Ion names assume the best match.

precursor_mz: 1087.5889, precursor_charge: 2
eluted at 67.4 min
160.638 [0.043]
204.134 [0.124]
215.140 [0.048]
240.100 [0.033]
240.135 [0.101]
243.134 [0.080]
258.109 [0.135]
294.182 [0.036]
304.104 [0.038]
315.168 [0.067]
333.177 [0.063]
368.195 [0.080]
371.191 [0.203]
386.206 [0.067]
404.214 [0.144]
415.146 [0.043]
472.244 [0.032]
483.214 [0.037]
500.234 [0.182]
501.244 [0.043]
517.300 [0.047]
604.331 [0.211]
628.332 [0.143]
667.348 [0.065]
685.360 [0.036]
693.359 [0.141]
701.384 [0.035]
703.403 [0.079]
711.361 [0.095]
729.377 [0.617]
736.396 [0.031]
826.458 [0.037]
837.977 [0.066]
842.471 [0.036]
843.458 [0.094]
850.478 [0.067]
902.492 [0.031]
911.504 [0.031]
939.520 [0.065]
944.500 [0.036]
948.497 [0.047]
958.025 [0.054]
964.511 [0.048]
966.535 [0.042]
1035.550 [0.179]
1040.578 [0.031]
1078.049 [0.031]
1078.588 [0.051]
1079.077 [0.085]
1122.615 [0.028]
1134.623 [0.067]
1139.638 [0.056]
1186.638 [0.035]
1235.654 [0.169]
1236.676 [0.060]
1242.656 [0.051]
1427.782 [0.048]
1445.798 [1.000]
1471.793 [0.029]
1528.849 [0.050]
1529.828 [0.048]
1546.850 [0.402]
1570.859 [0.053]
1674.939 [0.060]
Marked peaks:
* 1445.80 = y14
* 729.38 = b6
* 1546.85 = y15
* 604.33 = y6
* 371.19 = b3
* 500.23 = b4
* 1035.55 = y10
* 1235.65 = y12
* 404.21 = y4
* 628.33 = b5
* 258.11 = int(EQ)
* 204.13 = y2
* 711.36 = b6-H2O
* 1079.08 = precursor-NH3 2+
* 243.13 = b2
* 703.40 = y7
* 850.48 = y8
* 1134.62 = y11
* 315.17 = y3-H2O
* 386.21 = y4-H2O
* 837.98 = y16 2+
* 939.52 = b8
* 333.18 = y3
* 1674.94 = y16
* 1139.64 = b10
* 958.03 = y18-NH3 2+
* 1570.86 = b14
* 1078.59 = precursor-H2O 2+
* 1528.85 = y15-H2O
* 964.51 = y9
* 215.14 = a2
* 1427.78 = y14-H2O
* 1529.83 = y15-NH3
* 517.30 = y5
* 966.54 = y18 2+
* 483.21 = b4-NH3
* 701.38 = a6
* 240.10 = int(EQ-H2O)
* 472.24 = a4
* 736.40 = b13 2+
* 1040.58 = b9
* 902.49 = y17 2+
* 1471.79 = b13
* 1122.62 = b10-NH3
Best match: LEQEKTPITVANFVSLAEGK 99%
Modifications: none; Elemental formula: C97H160N24O32; Theoretical neutral mass: 2173.1630 Da; Mass error: +0.1 ppm; Explained intensity: 83%; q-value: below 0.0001; Observed mass: 2173.163 Da; Residues whose order the peaks leave open: L1-E2, P7-I8, G19-K20

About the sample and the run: Sample species: Maribacter sp. MAR_2009_72. The sample: strain: MAR_2009_72 (DSM 29384); material: cells; medium: HaHa_100V with 0.3 g/L casamino acids; treatment: galactose; dose: 2 g/L; time: harvest at OD600 0.25. The digest was prepared with trypsin. Peptides were fragmented with HCD and the spectra were recorded on Q Exactive HF.